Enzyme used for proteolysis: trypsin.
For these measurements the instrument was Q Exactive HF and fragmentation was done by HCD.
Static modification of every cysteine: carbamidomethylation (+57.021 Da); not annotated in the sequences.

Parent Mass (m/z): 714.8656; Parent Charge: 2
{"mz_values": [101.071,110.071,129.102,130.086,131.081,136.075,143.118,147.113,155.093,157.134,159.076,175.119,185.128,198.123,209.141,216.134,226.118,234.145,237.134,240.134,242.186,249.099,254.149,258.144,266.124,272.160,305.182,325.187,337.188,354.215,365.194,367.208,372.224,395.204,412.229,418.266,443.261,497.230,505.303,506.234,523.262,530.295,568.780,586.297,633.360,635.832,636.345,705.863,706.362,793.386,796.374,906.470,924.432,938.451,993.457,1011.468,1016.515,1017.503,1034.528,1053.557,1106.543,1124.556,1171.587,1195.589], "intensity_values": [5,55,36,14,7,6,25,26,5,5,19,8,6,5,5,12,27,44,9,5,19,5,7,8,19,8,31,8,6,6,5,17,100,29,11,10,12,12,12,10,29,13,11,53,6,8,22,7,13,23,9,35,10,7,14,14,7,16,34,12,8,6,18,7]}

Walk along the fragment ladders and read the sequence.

Converting the precursor at m/z 714.8656 (2+) to neutral mass gives 1427.717 Da.

y series, C-terminal residue first, counted from water plus a proton (19.018):
y1 147.113: +128.095 = K
y2 234.145: +87.032 = S
y3 305.182: +71.037 = A
y4 418.266: +113.084 = L/I
y5 505.303: +87.037 = S
y6 633.360: +128.057 = Q
y7 793.386: +160.026 = C(+57.02)
y8 906.470: +113.084 = L/I
y9 1034.528: +128.058 = Q
y10 1171.587: +137.059 = H
The whole peptide (MH+) lies 257.14 above the last y ion, matching a gap that fits E + K, or R + T (order open)

The b ions, taken from the N-terminus, build up from a proton (1.007):
b2 159.076: +158.069 = a gap that fits A + S, or G + T (order open)
b3 258.144: +99.068 = V
b4 395.204: +137.060 = H
b5 523.262: +128.058 = Q
b6 636.345: +113.083 = L/I
b7 796.374: +160.029 = C(+57.02)
b8 924.432: +128.058 = Q
b9 1011.468: +87.036 = S
b10 1124.556: +113.088 = L/I
b11 1195.589: +71.033 = A
Delta mass, final b ion to full peptide (MH+ minus water): 215.12 = a gap that fits K + S (order open)

Putting the steps together: [158.069]VHQLCQSLASK. This is not a full sequence. L stands for leucine or isoleucine, which have the same mass.

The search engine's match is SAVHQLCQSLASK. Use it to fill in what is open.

- SA: calculated 158.069, observed 158.069
Calculated mass 1427.719 Da; observed 1427.717 Da.

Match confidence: secure, 99%
Fragment assignments: 147.113: y1, 234.145: y2, 305.182: y3, 418.266: y4, 505.303: y5, 633.360: y6, 793.386: y7, 906.470: y8, 1034.528: y9, 1171.587: y10, 586.297: y10^2, 635.832: y11^2, 159.076: b2, 258.144: b3, 395.204: b4, 523.262: b5, 636.345: b6, 796.374: b7, 924.432: b8, 1011.468: b9, 506.234: b9^2, 1124.556: b10, 1195.589: b11, 129.102: y1-H2O, 130.086: y1-NH3, 216.134: y2-H2O, 1016.515: y9-H2O, 1017.503: y9-NH3, 240.134: b3-H2O, 993.457: b9-H2O, 497.230: b9-H2O^2, 1106.543: b10-H2O, 131.081: a2, 367.208: a4, 705.863: precursor-H2O^2, 157.134: int. LA-CO, 185.128: int. LA, 209.141: int. VH-CO, 237.134: int. VH, 254.149: int. SLA-H2O, 266.124: int. HQ, 272.160: int. SLA, 365.194: int. VHQ, 101.071: Q immonium, 110.071: H immonium